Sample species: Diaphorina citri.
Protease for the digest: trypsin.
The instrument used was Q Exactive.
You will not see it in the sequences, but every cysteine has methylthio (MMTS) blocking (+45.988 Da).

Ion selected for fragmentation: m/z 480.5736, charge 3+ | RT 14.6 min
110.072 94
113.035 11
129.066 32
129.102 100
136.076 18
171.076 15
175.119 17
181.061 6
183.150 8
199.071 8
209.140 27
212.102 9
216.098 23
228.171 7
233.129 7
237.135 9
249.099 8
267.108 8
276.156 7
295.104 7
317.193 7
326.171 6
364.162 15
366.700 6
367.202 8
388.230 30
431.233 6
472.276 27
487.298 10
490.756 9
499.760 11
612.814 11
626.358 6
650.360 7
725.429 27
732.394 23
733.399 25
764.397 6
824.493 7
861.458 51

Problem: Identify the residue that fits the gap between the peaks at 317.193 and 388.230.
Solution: A residue mass of 71.037, that of alanine (A), matches the observed gap of 71.037.

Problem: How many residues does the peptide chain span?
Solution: Its length is 13 residues.

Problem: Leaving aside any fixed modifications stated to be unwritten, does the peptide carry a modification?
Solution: No reportable modification.

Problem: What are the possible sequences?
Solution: TNPEHPNYVAAAR
Confidence: near certain, 99%

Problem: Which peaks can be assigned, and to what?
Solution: 110.07: immonium H | 861.46: y(8) | 388.23: y(4) | 216.10: b(2) | 136.08: immonium Y | 175.12: y(1) | 364.16: internal PEH | 612.81: y(11)^2+ | 499.76: y(9)^2+ | 487.30: y(5) | 212.10: internal NP | 267.11: internal EH | 199.07: b(2)-NH3 | 249.10: internal EH-H2O | 317.19: y(3) | 650.36: y(6) | 431.23: y(8)^2+ | 764.40: y(7)

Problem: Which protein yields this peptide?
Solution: LOW QUALITY PROTEIN: cytosolic non-specific dipeptidase-like (LOC103517370, A0A3Q0JA43), residues 302 to 314.

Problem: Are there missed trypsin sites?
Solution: Missed sites: 0.

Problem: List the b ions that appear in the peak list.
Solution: b2.

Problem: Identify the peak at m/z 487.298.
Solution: The ion at m/z 487.298 is y(5), corresponding to the last 5 residues (VAAAR), charge 1+.